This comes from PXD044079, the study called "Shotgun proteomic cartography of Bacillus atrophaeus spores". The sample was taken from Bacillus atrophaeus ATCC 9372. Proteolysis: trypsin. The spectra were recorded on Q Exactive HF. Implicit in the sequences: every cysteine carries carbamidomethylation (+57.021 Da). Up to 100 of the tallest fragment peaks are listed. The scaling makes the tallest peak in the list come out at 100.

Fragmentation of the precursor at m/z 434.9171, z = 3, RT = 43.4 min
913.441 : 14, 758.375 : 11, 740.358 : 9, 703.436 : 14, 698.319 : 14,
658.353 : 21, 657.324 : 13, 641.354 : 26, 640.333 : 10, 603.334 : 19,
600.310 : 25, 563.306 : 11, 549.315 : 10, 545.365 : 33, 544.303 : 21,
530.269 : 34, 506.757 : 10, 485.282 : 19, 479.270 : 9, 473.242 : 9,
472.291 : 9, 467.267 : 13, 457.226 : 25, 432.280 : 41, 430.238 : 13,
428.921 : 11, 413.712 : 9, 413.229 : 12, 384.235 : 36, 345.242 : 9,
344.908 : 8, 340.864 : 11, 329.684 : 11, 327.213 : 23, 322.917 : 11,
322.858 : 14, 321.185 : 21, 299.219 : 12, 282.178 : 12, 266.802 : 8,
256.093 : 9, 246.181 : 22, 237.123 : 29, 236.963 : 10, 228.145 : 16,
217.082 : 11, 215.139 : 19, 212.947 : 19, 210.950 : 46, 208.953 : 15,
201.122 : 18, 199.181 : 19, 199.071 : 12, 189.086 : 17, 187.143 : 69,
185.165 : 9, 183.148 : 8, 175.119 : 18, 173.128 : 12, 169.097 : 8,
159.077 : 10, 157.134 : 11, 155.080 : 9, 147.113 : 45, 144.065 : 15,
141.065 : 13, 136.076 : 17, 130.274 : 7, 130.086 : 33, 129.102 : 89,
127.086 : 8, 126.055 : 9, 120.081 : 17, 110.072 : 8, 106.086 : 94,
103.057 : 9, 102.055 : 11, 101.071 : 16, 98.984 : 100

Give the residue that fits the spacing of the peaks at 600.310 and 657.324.
They sit 57.014 apart, and that matches glycine (G) (residue mass 57.021).

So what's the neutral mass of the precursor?
1301.729 Da, found by subtracting 1.00728 from the m/z and multiplying the difference by 3.

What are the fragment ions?
m/z 147.113: y1
m/z 246.181: y2
m/z 173.128: y3 2+
m/z 432.280: y4
m/z 545.365: y5
m/z 703.436: y7
m/z 228.145: b2
m/z 327.213: b3
m/z 384.235: b4
m/z 485.282: b5
m/z 600.310: b6
m/z 657.324: b7
m/z 758.375: b8
m/z 129.102: y1-H2O
m/z 130.086: y1-NH3
m/z 467.267: b5-H2O
m/z 299.219: a3

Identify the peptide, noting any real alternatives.
RAVGTDGTLSVVK, confident, 99%